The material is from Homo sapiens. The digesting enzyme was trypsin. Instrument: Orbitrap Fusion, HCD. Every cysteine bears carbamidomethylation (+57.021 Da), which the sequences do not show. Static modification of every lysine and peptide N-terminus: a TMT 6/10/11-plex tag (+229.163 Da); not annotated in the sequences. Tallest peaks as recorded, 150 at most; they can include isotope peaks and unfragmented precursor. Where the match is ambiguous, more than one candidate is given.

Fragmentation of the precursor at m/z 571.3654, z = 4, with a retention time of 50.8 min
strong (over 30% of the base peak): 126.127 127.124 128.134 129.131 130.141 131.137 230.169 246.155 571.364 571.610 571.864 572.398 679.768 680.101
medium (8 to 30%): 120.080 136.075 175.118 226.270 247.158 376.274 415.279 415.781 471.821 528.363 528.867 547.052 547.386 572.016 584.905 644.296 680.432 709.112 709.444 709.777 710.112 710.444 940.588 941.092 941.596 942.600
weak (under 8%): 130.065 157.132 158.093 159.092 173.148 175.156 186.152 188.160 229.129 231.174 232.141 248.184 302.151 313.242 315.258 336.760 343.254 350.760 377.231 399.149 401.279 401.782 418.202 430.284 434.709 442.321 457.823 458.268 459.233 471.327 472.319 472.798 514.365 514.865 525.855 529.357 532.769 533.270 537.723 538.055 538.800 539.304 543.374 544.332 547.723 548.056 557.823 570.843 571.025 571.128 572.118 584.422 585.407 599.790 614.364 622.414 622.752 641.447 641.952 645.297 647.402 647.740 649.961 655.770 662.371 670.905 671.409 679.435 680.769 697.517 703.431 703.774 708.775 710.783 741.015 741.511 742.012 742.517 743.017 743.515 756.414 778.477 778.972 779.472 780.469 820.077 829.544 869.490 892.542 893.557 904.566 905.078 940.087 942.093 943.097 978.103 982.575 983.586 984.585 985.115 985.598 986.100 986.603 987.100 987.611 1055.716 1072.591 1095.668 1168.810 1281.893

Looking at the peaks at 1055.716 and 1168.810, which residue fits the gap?
Gap of 113.094 observed, consistent with residue mass 113.084 for leucine or isoleucine (L/I).

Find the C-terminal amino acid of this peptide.
The residue is arginine (R).

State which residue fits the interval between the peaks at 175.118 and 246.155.
The difference is 71.037, which corresponds to alanine (A), residue mass 71.037.

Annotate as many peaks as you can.
126.127 is reporter | 127.124 is reporter | 128.134 is reporter | 129.131 is reporter | 130.141 is reporter | 131.137 is reporter | 158.093 is y1-17 | 175.118 is y1 | 229.129 is y2-17 | 230.169 is intact tag | 231.174 is intact tag+i | 246.155 is y2 | 247.158 is y2+i | 315.258 is a1 | 343.254 is b1 | 350.760 is b2^2 | 399.149 is internal PEGD | 415.279 is b3^2 | 415.781 is b3^2+i | 418.202 is y4 | 471.821 is b4^2 | 472.319 is b4^2+i | 528.363 is b5^2 | 528.867 is b5^2+i | 547.052 is b8^3 | 547.386 is b8^3+i | 547.723 is b8^3+2i | 548.056 is b8^3+3i | 557.823 is y8^2 | 571.364 is p^4 | 571.610 is p^4+i | 571.864 is p^4+2i | 572.118 is p^4+3i | 584.905 is b6^2 | 585.407 is b6^2+i | 614.364 is y9^2 | 622.414 is b10^3 | 622.752 is b10^3+i | 641.447 is b7^2 | 641.952 is b7^2+i | 644.296 is y6 | 645.297 is y6+i | 647.402 is y13^3 | 647.740 is y13^3+i | 670.905 is y10^2 | 671.409 is y10^2+i | 679.768 is b12^3 | 680.101 is b12^3+i | 680.432 is b12^3+2i | 680.769 is b12^3+3i | 697.517 is internal ILLK | 820.077 is b8^2 | 829.544 is b3 | 1055.716 is b5 | 1168.810 is b6 | 1281.893 is b7

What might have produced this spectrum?
IKEIILLKPEGDAR 0.99

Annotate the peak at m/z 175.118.
The ion at m/z 175.118 is y1, corresponding to the last residue (R), charge 1+.

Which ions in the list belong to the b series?
b1, b2, b3, b4, b5, b6, b7, b8, b10 and b12.